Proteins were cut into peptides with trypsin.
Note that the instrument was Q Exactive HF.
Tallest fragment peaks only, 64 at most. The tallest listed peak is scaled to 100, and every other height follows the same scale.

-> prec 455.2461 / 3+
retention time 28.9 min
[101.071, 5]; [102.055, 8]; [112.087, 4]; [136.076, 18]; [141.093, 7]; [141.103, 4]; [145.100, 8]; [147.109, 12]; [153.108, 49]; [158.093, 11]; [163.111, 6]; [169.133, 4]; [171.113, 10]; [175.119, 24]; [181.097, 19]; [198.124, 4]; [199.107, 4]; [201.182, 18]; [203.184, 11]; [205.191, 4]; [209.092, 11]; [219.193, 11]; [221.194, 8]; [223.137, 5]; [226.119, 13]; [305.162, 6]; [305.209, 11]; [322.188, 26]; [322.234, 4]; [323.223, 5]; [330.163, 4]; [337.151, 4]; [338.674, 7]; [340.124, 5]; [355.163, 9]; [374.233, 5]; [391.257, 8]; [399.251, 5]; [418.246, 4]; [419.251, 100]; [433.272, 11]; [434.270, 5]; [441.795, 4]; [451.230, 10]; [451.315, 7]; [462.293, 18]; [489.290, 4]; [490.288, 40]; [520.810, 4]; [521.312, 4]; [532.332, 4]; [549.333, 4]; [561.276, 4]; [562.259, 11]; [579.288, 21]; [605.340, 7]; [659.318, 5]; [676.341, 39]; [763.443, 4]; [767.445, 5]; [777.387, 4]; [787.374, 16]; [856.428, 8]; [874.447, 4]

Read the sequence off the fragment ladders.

The precursor sits at m/z 455.2461 with charge 3+, so the neutral mass is 1362.716 Da.

y ions: C-terminus first, starting mass water plus a proton (19.018):
y1 175.119: +156.101 = R
y2 322.188: +147.069 = F
y3 451.230: +129.042 = E
y4 579.288: +128.058 = Q
y5 676.341: +97.053 = P
y6 777.387: +101.046 = T
y7 874.447: +97.060 = P
Last y ion to whole peptide (MH+): 489.28 = possibly A + N, or G + Q, after taking off the terminal +304.21 (order not shown)

b series, N-terminal end first, starting from the mass of a proton (1.007):
b1 419.251: +418.244 = N with the terminal +304.21
b2 490.288: +71.037 = A

The peptide matched here is [+304.2054]-NAPTPQEFR; its mass is calculated as 1362.720 Da.

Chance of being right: 0.99
Labelled peaks: 175.119 (y_1), 322.188 (y_2), 451.230 (y_3), 226.119 (y_3(2+)), 579.288 (y_4), 676.341 (y_5), 338.674 (y_5(2+)), 777.387 (y_6), 874.447 (y_7), 419.251 (b_1), 490.288 (b_2), 158.093 (y_1-NH3), 305.162 (y_2-NH3), 561.276 (y_4-H2O), 562.259 (y_4-NH3), 659.318 (y_5-NH3), 330.163 (y_5-NH3(2+)), 856.428 (y_7-H2O), 391.257 (a_1), 462.293 (a_2), 171.113 (int. PT-CO), 181.097 (int. PT-H2O), 199.107 (int. PT), 337.151 (int. PQE-H2O), 355.163 (int. PQE), 101.071 (Imm-Q), 102.055 (Imm-E), 112.087 (Imm-R-NH3)